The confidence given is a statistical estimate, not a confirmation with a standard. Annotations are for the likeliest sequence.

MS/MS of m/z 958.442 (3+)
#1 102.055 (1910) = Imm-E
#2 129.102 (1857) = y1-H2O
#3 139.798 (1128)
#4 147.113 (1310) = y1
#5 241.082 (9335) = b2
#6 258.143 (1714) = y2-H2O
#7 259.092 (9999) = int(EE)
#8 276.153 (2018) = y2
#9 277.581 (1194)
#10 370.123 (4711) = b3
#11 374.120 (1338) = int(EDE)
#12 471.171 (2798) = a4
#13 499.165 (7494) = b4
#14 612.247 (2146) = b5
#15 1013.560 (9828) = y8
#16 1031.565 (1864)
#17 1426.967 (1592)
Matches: {"[Gln->pyro-Glu]-QEEELFEDELLEEEDPREELIEK": "90%"}
Modifications: cyclisation to pyroglutamate on the N-terminus
Formula: C124H189N27O51
Theoretical neutral mass: 2872.3026 Da
Share of listed intensity explained: 91%
Cleavages seen: 7 of 22
Protein match: Segregation and condensation protein A (scpA, P35154)
Residues: 78-100
Taxon: Bacillus subtilis

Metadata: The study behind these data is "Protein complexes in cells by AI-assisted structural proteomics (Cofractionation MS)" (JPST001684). The sample was obtained from Bacillus subtilis subsp. subtilis str. 168. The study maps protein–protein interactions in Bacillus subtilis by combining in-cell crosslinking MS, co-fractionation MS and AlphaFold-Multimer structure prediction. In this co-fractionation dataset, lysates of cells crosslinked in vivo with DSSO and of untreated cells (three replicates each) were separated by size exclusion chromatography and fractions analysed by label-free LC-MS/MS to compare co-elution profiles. Recorded for this sample: strain: 168. The digesting enzyme was trypsin. Spectrometer: Q Exactive.